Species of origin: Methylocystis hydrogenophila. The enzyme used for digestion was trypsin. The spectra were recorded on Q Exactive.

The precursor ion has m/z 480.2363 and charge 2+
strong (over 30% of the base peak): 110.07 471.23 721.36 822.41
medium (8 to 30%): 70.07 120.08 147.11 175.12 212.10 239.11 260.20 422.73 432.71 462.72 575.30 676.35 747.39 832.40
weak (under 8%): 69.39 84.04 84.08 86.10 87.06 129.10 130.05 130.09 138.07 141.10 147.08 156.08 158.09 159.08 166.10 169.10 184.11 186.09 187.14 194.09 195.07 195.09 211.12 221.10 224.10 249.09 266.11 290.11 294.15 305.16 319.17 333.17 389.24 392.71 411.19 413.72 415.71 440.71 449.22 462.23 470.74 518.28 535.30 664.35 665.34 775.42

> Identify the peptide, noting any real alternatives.
HTGEGGVFR
Confidence in the match: very strong, 98%

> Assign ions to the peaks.
84.04 immonium E-H2O
110.07 immonium H
120.08 immonium F
158.09 y1-NH3
159.08 int TG
175.12 y1
211.12 a2
221.10 b2-H2O
239.11 b2
305.16 y2-NH3
471.23 p-H2O(2+)
535.30 y5
664.35 y6
721.36 y7
822.41 y8
Likely interfering peptide: NPATGEEIK/2 at m/z 479.74, with y1 147.11, b2 212.10, y2 260.20, y3 389.24, y4 518.28, y5 575.30, y6 676.35, y7 747.39